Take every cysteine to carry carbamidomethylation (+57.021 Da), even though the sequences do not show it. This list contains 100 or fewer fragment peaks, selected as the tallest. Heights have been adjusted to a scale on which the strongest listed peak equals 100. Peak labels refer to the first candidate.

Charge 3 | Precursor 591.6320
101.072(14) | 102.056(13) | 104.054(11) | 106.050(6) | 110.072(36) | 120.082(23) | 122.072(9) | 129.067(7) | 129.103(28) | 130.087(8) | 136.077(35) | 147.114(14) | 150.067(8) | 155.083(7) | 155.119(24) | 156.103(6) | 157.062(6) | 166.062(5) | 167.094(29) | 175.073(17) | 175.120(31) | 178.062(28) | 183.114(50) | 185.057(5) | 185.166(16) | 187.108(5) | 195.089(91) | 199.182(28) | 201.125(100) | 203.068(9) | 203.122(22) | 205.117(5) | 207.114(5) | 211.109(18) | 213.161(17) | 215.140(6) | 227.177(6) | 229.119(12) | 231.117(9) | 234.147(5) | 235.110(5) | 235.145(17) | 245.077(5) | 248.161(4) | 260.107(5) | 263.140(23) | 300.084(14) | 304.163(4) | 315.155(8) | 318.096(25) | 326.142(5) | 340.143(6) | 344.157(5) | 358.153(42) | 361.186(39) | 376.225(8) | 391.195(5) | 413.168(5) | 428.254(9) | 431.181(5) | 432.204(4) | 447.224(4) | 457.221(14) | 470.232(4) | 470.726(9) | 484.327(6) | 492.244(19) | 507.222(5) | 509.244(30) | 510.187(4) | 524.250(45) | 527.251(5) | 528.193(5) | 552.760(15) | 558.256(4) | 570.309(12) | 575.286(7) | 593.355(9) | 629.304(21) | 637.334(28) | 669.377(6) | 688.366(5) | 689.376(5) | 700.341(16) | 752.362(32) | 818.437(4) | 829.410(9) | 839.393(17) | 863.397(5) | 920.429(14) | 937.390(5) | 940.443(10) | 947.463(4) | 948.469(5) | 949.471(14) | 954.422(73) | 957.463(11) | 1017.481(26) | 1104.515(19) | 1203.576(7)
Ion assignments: 175.12: y(1) +R, 304.16: y(2) +E, 391.20: y(3) +S, 492.24: y(4) +T, 629.30: y(5) +H, 315.16: y(5)^2, 700.34: y(6) +A, 863.40: y(7) +Y, 432.20: y(7)^2, 920.43: y(8) +G, 1017.48: y(9) +P, 509.24: y(9)^2, 1104.52: y(10) +S, 552.76: y(10)^2, 1203.58: y(11) +V, 195.09: b(2) +GH, 358.15: b(3) +Y, 457.22: b(4) +V, 570.31: b(5) +L, 669.38: b(6) +V, 340.14: b(3)-H2O, 167.09: a(2), 376.23: YVL internal, 102.06: E immonium, 110.07: H immonium, 136.08: Y immonium
Suggested sequence: GHYVLVSPGYAHTSER
Est. probability: 0.99
Intensity explained: 33%
Bonds covered: 14 of 15
Measured neutral mass: 1771.874 Da

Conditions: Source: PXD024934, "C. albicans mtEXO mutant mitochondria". Derived from Candida albicans. Conditions of this sample: material: isolated mitochondria; extract: FASP trypsin digest. For digestion, trypsin was used. Run on LTQ Orbitrap Elite, fragmented with HCD.